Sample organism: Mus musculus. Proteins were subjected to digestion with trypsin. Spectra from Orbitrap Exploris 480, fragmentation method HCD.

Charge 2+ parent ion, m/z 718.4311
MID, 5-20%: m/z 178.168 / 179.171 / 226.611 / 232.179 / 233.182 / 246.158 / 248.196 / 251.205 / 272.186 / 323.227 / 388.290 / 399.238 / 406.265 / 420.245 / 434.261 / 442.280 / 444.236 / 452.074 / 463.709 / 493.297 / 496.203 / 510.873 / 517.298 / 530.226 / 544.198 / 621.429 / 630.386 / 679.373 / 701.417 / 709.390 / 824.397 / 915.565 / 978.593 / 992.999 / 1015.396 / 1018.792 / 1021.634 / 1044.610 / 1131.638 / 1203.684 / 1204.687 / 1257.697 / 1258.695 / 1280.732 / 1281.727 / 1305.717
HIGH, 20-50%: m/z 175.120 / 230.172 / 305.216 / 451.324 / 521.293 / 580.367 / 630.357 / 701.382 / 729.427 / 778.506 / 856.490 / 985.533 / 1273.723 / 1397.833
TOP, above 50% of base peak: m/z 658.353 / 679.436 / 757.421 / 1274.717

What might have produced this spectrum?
{"(+304.21)-SEHVVEK(+304.21)": "99%"}

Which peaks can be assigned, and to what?
451.324: y1; 580.367: y2; 679.436: y3; 778.506: y4; 915.565: y5; 1044.610: y6; 521.293: b2; 658.353: b3; 757.421: b4; 856.490: b5; 985.533: b6; 493.297: a2; 630.357: a3; 729.427: a4; 305.216: cleaved tag

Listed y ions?
y1, y2, y3, y4, y5 and y6.

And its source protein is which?
Surfeit locus protein 6 (Surf6, P70279), residues 305 to 311.

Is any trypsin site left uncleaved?
None.

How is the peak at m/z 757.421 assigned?
m/z 757.421 is b4: the first 4 residues (SEHV), charge 1+.